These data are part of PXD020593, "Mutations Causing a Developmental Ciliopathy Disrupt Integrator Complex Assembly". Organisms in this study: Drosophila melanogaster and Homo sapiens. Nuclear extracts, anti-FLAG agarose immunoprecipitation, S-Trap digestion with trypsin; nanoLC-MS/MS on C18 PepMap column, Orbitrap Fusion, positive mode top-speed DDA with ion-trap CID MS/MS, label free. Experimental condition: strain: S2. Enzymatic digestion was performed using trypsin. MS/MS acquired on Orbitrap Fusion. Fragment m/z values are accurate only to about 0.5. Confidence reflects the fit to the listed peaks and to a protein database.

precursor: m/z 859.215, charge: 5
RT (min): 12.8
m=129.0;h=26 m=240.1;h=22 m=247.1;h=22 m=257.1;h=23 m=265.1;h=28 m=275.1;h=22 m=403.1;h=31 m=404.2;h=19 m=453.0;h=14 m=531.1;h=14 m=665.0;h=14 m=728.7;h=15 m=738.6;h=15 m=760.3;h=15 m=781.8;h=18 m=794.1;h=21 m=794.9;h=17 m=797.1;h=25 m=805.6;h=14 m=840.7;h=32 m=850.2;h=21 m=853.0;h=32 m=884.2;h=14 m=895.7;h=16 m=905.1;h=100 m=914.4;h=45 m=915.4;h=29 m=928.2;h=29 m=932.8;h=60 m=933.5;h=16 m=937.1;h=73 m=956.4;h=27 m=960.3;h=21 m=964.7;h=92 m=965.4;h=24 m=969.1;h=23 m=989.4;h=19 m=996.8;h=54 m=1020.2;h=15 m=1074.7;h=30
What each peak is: 914.4 [y8], 1074.7 [y28^3], 129.0 [y1-H2O], 403.1 [b3-H2O], 265.1 [a2], 275.1 [b2-H2O or b4^2], 1020.2 [y27^3 or y18^2], 915.4 [y8 13C]
Putative IDs:
1. EYQQQGVTHYGQQALQHQQQQQQAGQQTKPPKDESNK: 60%
2. none of these: 40%
Measured neutral mass: 4291.039 Da